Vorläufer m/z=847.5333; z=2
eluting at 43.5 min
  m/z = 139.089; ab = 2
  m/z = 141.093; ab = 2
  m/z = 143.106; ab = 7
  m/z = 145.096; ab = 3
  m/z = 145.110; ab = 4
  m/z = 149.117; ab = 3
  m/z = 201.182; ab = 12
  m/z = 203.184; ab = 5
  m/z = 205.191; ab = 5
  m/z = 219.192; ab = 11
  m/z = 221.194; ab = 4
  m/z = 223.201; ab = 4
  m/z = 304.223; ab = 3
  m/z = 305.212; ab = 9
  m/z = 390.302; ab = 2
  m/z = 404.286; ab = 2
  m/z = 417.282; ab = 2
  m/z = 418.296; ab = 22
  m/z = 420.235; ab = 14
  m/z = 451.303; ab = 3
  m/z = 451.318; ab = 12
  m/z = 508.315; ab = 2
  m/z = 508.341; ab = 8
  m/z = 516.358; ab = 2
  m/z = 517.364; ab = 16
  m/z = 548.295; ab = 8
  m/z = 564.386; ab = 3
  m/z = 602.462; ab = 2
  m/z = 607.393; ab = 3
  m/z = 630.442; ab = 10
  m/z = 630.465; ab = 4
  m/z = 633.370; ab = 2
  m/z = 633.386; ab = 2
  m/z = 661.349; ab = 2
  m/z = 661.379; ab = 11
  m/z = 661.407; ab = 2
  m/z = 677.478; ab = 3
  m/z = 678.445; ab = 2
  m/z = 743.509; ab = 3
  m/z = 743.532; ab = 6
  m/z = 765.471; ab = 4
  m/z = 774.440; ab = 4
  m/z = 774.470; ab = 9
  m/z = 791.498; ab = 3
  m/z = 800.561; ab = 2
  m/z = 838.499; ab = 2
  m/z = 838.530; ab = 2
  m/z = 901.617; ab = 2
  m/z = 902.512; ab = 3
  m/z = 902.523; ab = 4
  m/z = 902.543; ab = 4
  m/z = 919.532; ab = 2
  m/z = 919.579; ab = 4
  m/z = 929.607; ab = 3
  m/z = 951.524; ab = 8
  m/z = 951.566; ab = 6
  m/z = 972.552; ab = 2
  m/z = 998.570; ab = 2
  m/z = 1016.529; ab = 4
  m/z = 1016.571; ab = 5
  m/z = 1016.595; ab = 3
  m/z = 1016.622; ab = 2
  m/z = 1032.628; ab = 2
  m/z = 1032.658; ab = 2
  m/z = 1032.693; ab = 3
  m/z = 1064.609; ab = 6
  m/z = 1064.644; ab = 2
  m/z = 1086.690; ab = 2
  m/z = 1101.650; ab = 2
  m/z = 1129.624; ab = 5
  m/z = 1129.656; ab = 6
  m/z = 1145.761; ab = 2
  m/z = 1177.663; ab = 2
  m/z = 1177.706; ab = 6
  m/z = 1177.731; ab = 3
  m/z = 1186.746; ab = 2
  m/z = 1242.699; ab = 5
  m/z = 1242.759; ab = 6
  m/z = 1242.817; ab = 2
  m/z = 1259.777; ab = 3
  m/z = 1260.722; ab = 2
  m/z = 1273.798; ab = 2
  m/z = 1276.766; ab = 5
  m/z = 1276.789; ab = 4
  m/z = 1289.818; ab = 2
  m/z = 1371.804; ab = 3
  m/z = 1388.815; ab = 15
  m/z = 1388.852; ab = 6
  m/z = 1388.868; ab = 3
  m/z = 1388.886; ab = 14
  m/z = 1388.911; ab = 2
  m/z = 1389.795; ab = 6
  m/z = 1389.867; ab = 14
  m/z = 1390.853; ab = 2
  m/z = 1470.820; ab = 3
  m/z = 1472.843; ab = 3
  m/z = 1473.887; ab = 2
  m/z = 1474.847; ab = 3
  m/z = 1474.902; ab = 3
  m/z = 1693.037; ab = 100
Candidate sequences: {"[iTRAQ8plex]-LVLLGESAVGK[iTRAQ8plex]": "near certain"}
Modified residues: an iTRAQ 8-plex tag on the N-terminus and an iTRAQ 8-plex tag on K11; Formula: C63[13C]14H136N18[15N]2O21; Monoisotopic mass: 1693.0599 Da; Share of listed intensity explained: 24%; Bonds covered: 9 of 10; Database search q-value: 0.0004; Neutral mass: 1693.052 Da; Residues whose order the peaks leave open: A8-V9
Marked peaks:
tag ion 305.212
a1 390.302
b1 418.296
y1 451.318
y2 508.341
b2 517.364
a3 602.462
b3 630.442
y4-NH3 661.407
y4 678.445
b4 743.532
y5 765.471
b5 800.561
prec-H2O++ 838.530
b6 929.607
y7 951.524
b7 1016.622
y8 1064.609
y9 1177.706
b9 1186.746
y10 1276.789

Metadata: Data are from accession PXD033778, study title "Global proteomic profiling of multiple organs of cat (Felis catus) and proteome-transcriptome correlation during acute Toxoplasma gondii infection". Species: Felis catus. Sample details: time: 7 days post-infection. For digestion, trypsin was used. Acquisition was done on TripleTOF 5600.